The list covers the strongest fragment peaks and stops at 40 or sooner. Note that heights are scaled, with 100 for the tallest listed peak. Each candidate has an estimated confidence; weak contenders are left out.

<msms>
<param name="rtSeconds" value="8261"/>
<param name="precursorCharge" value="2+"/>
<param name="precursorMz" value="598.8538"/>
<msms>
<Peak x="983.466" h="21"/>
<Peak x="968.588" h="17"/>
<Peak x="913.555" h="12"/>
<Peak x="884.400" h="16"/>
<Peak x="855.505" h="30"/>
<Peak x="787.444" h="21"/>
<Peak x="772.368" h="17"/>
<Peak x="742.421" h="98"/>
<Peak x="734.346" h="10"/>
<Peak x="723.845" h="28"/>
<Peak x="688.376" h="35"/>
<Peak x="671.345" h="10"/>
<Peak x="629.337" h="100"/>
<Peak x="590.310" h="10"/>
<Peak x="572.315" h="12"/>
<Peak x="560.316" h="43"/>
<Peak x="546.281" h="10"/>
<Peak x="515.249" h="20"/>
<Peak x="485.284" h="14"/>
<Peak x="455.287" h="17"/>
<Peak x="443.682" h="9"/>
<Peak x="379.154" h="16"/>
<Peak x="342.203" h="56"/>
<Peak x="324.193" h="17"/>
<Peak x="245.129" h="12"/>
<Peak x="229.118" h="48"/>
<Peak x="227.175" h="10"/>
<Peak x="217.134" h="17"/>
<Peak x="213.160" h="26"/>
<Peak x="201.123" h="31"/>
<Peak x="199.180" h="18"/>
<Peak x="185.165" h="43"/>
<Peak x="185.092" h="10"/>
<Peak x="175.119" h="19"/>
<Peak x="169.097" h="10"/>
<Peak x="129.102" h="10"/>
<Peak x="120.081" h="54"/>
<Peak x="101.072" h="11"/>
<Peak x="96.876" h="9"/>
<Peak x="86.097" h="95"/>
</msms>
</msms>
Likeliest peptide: EVLILGSGPGVR [0.99]
Mods: none | Molecular formula: C53H93N15O16 | Calculated mass: 1195.6925 Da | Error: +0.5 ppm | Explained intensity: 61% | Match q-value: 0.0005
Fragment matches: 86.10 (imm(L/I)), 175.12 (y1), 185.17 (VL-CO internal), 199.18 (LI-CO internal), 201.12 (a2), 213.16 (VL internal), 227.18 (LI internal), 229.12 (b2), 324.19 (b3-H2O), 342.20 (b3), 455.29 (b4), 485.28 (y5), 572.32 (y6), 629.34 (y7), 742.42 (y8), 855.51 (y9), 968.59 (y10)

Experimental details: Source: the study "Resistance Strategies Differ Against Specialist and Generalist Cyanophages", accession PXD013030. Experimental condition: organism: Synechococcus; treatment: cyanophage infection. Proteins were cut into peptides with trypsin. Which instrument and fragmentation? Q Exactive and HCD.